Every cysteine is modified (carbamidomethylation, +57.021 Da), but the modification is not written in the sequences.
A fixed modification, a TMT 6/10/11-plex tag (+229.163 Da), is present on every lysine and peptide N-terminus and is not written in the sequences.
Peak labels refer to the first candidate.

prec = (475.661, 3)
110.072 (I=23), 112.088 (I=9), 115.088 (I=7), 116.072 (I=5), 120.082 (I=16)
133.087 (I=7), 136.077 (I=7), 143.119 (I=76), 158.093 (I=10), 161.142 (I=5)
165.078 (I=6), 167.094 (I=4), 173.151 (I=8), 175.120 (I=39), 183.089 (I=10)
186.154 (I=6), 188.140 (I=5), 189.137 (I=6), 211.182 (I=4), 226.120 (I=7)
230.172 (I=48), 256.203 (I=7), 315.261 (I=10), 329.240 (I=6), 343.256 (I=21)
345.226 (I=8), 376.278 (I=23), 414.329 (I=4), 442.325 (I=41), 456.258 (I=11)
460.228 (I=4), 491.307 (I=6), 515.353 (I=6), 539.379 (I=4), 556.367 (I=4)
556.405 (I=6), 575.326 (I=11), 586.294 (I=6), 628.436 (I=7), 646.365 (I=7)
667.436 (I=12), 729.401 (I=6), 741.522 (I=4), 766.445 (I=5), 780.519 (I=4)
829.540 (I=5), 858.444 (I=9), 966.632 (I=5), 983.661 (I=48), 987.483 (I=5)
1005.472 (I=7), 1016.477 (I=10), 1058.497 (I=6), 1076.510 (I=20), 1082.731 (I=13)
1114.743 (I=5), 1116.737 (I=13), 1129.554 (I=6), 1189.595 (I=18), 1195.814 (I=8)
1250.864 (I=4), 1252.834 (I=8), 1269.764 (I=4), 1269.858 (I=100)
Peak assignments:
175.120 → y1+ +R
983.661 → y6+
1082.731 → y7+ +V
343.256 → b1+ +L
442.325 → b2+ +V
539.379 → b3+ +P
667.436 → b4+ +Q
780.519 → b5+ +L
1250.864 → b7+ +LK
158.093 → y1-NH3+
515.353 → y2-NH3+
628.436 → y3-NH3+
741.522 → y4-NH3+
966.632 → y6-NH3+
315.261 → a1+
414.329 → a2+
112.088 → immonium R-NH3
230.172 → intact tag
Best candidate: LVPQLLKR (confidence 98%)
Elemental formula: C61[13C]8H123N15[15N]2O14
Calculated monoisotopic mass: 1423.9644 Da
Share of listed intensity explained: 35%
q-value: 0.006
Measured neutral mass: 1423.961 Da

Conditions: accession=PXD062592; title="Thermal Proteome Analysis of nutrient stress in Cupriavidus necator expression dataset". Species sampled: Cupriavidus necator H16. The sample: strain: H16; material: cells. The protease used was trypsin. MS used: Q Exactive. These are deconvoluted peaks, so an ion of higher charge, the precursor included, can appear at its 1+ m/z.